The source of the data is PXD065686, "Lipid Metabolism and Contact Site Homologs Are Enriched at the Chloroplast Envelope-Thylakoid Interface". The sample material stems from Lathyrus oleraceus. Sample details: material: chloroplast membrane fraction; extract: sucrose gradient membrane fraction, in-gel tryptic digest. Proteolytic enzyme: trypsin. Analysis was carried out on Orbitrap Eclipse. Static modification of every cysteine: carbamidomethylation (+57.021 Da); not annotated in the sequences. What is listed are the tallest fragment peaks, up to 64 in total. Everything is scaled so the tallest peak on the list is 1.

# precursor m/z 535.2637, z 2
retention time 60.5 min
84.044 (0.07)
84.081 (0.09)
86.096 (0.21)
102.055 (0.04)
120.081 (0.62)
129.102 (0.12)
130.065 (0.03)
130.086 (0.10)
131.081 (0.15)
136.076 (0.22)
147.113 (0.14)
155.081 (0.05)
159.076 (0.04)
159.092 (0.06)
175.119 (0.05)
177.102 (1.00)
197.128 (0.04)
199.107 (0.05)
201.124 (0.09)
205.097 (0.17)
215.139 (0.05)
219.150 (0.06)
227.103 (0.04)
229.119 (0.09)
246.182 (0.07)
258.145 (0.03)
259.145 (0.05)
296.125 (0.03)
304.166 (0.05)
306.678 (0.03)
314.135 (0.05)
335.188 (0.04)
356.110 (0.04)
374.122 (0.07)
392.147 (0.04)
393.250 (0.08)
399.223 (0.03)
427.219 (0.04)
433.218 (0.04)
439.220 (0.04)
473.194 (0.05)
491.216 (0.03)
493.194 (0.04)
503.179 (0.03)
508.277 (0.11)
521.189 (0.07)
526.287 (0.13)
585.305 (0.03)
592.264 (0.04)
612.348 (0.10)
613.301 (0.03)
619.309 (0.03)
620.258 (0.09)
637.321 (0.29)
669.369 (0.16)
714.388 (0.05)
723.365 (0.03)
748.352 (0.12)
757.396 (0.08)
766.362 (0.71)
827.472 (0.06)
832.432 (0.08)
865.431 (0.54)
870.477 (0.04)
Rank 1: GFVEEDFVK
Estimated confidence: very strong, 99%
PTMs: none; Error: +0.1 ppm; Matched intensity: 67%; Order taken from the database: G1-F2
Interpreted peaks:
ion	m/z
a2	177.102
y6	766.362
imm F	120.081
y7	865.431
y5	637.321
b2	205.097
y1	147.113
y1-H2O	129.102
y6-H2O	748.352
y4	508.277
y1-NH3	130.086
int VE-CO	201.124
imm K-NH3	84.081
int VE	229.119
y3	393.250
y2	246.182
int EEDF	521.189
int EED	374.122
imm E-H2O	84.044
b3	304.166
int EED-H2O	356.110
imm E	102.055
y7++	433.218
int EDF	392.147
int EDFV	491.216
y5-H2O	619.309